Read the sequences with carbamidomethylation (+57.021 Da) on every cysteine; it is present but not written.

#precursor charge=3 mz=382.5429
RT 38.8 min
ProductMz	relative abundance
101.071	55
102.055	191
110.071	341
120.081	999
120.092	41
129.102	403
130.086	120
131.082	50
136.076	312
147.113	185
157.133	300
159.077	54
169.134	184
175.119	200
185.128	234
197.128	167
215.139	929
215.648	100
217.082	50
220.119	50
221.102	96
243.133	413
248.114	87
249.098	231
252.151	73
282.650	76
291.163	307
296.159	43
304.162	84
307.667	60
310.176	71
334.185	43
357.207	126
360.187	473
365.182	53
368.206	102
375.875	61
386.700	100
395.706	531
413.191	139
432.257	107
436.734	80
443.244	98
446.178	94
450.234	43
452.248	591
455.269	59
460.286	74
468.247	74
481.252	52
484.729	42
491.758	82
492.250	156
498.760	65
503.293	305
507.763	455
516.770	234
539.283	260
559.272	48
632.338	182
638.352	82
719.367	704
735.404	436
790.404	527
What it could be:
1. LELASEAKER - 99%
Modified residues: none; Molecular formula: C48H84N14O18; Monoisotopic mass: 1144.6088 Da; Precursor mass error: -1.7 ppm; Share of listed intensity explained: 53%; Bond coverage: 9 of 9; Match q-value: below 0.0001; Protein: Histidine ammonia-lyase (hutH, A0A415AEK8); Location: 27-36; Protein's organism: Bacteroides intestinalis; Measured neutral mass: 1144.607 Da
Interpreted peaks: [(102.055, "imm E"), (131.082, "AS-CO internal"), (157.133, "LA-CO internal"), (159.077, "AS internal"), (175.119, "y1"), (185.128, "LA internal"), (215.139, "a2"), (217.082, "SE internal"), (243.133, "b2"), (252.151, "y4++"), (304.162, "y2"), (307.667, "y5-H2O++"), (360.187, "y6++"), (386.700, "y7-H2O++"), (395.706, "y7++"), (432.257, "y3"), (443.244, "y8-H2O++"), (452.248, "y8++"), (503.293, "y4"), (507.763, "y9-H2O++"), (516.770, "y9++"), (632.338, "y5"), (719.367, "y6"), (790.404, "y7")]
Probably mixed in: FQHPVAGTYK, charge 3, m/z 383.20; its peaks: y1 147.113, y2 310.176, b3 413.191, y4 468.247, y5 539.283, y6 638.352, y7 735.404

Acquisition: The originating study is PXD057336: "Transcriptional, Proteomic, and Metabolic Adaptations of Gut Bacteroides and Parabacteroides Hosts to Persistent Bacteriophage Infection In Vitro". The peptides come from proteins digested with trypsin. Instrument: Orbitrap Exploris 480, HCD.